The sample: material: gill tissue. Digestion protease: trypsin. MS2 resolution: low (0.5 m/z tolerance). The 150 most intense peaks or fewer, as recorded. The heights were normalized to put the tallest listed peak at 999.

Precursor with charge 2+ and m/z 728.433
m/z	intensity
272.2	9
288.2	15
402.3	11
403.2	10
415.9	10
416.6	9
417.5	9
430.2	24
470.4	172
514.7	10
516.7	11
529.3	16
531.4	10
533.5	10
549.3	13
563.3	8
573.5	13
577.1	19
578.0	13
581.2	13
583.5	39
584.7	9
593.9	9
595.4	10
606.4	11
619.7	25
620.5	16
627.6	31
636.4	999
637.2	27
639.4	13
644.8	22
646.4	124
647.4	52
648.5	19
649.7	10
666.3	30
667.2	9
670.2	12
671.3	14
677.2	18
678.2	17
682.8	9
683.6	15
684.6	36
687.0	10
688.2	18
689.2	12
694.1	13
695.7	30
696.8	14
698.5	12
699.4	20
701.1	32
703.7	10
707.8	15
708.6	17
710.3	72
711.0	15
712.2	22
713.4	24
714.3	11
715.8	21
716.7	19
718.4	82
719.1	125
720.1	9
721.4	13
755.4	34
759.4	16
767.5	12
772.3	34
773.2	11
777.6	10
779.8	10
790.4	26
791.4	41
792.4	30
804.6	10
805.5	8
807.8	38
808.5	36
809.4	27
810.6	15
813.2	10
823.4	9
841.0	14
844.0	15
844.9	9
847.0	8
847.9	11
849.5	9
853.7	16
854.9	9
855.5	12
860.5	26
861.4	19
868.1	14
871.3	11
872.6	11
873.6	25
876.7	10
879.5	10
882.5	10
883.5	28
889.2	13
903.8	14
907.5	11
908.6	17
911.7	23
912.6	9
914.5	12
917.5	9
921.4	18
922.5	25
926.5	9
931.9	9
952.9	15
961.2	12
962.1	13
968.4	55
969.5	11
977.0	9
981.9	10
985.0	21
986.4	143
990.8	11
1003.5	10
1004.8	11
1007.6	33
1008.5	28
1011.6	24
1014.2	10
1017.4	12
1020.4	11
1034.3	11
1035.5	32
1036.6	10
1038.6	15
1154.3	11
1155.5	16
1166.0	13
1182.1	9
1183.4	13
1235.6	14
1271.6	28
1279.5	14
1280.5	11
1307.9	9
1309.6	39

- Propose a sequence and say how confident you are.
  ALPYQQATLPLLK - 99%

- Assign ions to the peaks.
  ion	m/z
y4	470.4
y5	583.5
y11^2+	636.4
y6-H2O	666.3
y6-H2O M+1	667.2
b6	701.1
prec-H2O^2+	719.1
b7	772.3
b7 M+1	773.2
y8	883.5
b9-H2O	968.4
b9-H2O M+1	969.5
b9	986.4
y9	1011.6
y11	1271.6
b12	1309.6

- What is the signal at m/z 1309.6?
  m/z 1309.6 is b12: the first 12 residues (ALPYQQATLPLL), charge 1+.